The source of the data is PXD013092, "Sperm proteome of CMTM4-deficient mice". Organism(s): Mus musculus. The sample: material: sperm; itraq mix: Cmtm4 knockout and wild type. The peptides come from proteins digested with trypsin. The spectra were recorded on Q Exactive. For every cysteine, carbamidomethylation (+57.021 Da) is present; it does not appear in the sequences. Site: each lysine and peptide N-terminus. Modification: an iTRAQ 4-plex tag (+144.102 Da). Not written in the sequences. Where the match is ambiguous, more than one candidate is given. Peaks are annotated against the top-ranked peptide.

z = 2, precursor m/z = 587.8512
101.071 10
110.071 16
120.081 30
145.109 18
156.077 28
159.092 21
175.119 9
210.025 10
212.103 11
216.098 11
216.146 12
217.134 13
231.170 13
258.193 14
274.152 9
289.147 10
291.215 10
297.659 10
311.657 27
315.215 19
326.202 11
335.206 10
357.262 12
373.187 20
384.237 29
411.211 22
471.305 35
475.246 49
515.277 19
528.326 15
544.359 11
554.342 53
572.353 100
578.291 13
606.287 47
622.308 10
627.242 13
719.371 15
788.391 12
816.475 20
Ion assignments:
101.071 imm Q
120.081 imm F
145.109 intact tag
231.170 y2
258.193 b1
357.262 b2
373.187 int. PFQ
471.305 b3
544.359 a4
554.342 b4-H2O
572.353 b4
816.475 b6
Call: IVNTPFQVL
Conf.: 99%
Molecular formula: C53[13C]3H91N12[15N]O14; Monoisotopic mass: 1173.6879 Da; Precursor error: -0.1 ppm; Protein match: Transmembrane 9 superfamily member 4 (Tm9sf4, Q8BH24); Residues: 85-93; Taxon: Mus musculus; Observed mass: 1173.688 Da; Peptide ends: one end was not made by the enzyme; Order not shown by the fragments: P5-F6, V8-L9